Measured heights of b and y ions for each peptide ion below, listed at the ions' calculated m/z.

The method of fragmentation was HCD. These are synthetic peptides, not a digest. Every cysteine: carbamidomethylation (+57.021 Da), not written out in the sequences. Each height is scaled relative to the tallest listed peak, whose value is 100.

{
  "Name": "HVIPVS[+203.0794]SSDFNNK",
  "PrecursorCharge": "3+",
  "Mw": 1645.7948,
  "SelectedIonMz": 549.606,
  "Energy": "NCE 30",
  "masses": [147.113,237.135,261.156,350.219,375.199,447.271,522.267,546.340,637.294,724.326,811.358,923.483],
  "heights": [2.0,100.0,5.0,84.0,6.0,3.0,17.0,6.0,5.0,7.0,6.0,2.0],
  "annotation": ["y1","b2","y2","b3","y3","b4","y4","b5","y5","y6","y7","b7"]
}

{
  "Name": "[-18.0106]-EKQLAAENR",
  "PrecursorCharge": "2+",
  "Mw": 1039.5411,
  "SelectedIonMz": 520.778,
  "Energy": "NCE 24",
  "masses": [175.119,240.134,241.142,280.643,289.162,368.193,401.214,418.204,465.262,481.277,489.242,552.314,560.279,623.351,673.363,752.394,801.421,866.437],
  "heights": [5.0,35.0,3.0,2.0,25.0,23.0,10.0,26.0,2.0,42.0,82.0,37.0,100.0,12.0,54.0,9.0,30.0,4.0],
  "annotation": ["y1","b2","b4++","y5++","y2","b3","y7++","y3","y8++","b4","y4","b5","y5","b6","y6","b7","y7","b8"]
}

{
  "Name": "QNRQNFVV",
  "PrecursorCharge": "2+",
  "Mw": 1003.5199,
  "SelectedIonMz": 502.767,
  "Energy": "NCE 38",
  "masses": [118.086,217.155,321.159,399.210,527.268,641.311,788.380],
  "heights": [33.0,13.0,26.0,24.0,16.0,100.0,49.0],
  "annotation": ["y1","y2","b5++","b3","b4","b5","b6"]
}

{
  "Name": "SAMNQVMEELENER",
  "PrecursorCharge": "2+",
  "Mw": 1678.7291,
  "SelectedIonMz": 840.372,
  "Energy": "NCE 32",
  "masses": [159.076,175.119,290.117,304.162,404.160,418.204,532.218,547.247,631.287,660.331,789.374,918.416,1049.457,1148.525,1276.584,1390.627],
  "heights": [5.0,17.0,5.0,5.0,7.0,13.0,10.0,15.0,5.0,21.0,22.0,30.0,100.0,47.0,14.0,9.0],
  "annotation": ["b2","y1","b3","y2","b4","y3","b5","y4","b6","y5","y6","y7","y8","y9","y10","y11"]
}

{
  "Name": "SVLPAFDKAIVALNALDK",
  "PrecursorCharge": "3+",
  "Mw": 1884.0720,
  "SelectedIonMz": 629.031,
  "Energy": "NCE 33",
  "masses": [147.113,187.108,262.140,300.192,372.716,375.224,422.250,446.261,560.304,571.334,578.358,606.853,635.872,663.395,673.388,709.406,720.417,744.425,744.925,793.451,843.493,849.993,858.472,929.509,956.578,1027.615,1042.593,1141.662,1155.710,1212.699,1270.737,1325.783,1417.805,1439.826],
  "heights": [10.0,100.0,20.0,19.0,2.0,10.0,4.0,11.0,28.0,2.0,4.0,3.0,3.0,1.0,31.0,12.0,2.0,63.0,15.0,94.0,50.0,24.0,2.0,10.0,20.0,25.0,5.0,2.0,7.0,1.0,6.0,2.0,2.0,1.0],
  "annotation": ["y1","b2","y2","b3","y7++","y3","y8++","y4","y5","b11++","y11++","b12++","y12++","b13++","y6","y13++","b14++","y7","y14++","y15++","y8","y16++","b8","b9","y9","y10","b10","b11","y11","b12","y12","b13","y13","b14"]
}

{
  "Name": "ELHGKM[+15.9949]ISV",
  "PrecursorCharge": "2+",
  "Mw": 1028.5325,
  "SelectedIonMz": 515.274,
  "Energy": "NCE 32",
  "masses": [118.086,205.118,243.134,318.202,356.676,380.193,394.210,413.218,437.214,450.752,456.734,565.309,593.333,650.354,712.345,787.413,825.429,912.461],
  "heights": [19.0,73.0,8.0,4.0,7.0,44.0,100.0,12.0,5.0,12.0,28.0,20.0,4.0,41.0,12.0,25.0,13.0,5.0],
  "annotation": ["y1","y2","b2","y3","b6++","b3","y7++","b7++","b4","y8++","b8++","b5","y5","y6","b6","y7","b7","b8"]
}